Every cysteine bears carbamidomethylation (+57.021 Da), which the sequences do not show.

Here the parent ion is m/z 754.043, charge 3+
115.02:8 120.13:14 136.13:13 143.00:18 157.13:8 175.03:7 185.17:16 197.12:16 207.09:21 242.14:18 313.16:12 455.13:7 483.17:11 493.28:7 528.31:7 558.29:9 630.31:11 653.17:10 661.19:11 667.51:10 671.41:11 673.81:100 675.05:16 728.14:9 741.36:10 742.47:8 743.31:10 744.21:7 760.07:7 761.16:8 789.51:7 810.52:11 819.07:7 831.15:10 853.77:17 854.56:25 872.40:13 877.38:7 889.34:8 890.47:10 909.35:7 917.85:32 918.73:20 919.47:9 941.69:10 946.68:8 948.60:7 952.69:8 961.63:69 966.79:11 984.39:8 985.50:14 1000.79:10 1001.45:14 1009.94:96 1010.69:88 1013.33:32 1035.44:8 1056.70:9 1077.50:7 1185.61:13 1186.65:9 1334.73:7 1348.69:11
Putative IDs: {"AAVPSGASTGIYEALELRDN[Ammonia-loss]DK": "leaning"}
Precursor neutral mass: 2259.107 Da
What each peak is:
| m/z | ion |
|---|---|
| 630.31 | y(5)+ |
| 743.31 | y(6)+ +L |
| 872.40 | y(7)+ +E |
| 985.50 | y(8)+ +L |
| 493.28 | y(8)++ |
| 1185.61 | y(10)+ +EA |
| 1348.69 | y(11)+ +Y |
| 760.07 | y(13)++ +GI |
| 810.52 | y(14)++ +T |
| 853.77 | y(15)++ +S |
| 889.34 | y(16)++ +A |
| 917.85 | y(17)++ +G |
| 961.63 | y(18)++ +S |
| 1009.94 | y(19)++ +P |
| 673.81 | y(19)+++ |
| 143.00 | b(2)+ +AA |
| 242.14 | b(3)+ +V |
| 483.17 | b(6)+ +PSG |
| 952.69 | y(18)-H2O++ |
| 115.02 | a(2)+ |
| 1001.45 | y(19)-NH3++ or y(19)-H2O++ |
| 136.13 | Y immonium |
| 1186.65 | y(10)+ 13C |

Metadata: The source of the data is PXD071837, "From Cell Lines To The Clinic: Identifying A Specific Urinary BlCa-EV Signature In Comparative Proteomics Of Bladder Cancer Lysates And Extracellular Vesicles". Sampled organism(s): Homo sapiens. Proteins were subjected to digestion with trypsin. Instrument used: Orbitrap Eclipse. Fragmentation used: HCD. Fragments were measured at unit resolution, so match them within 0.5 m/z.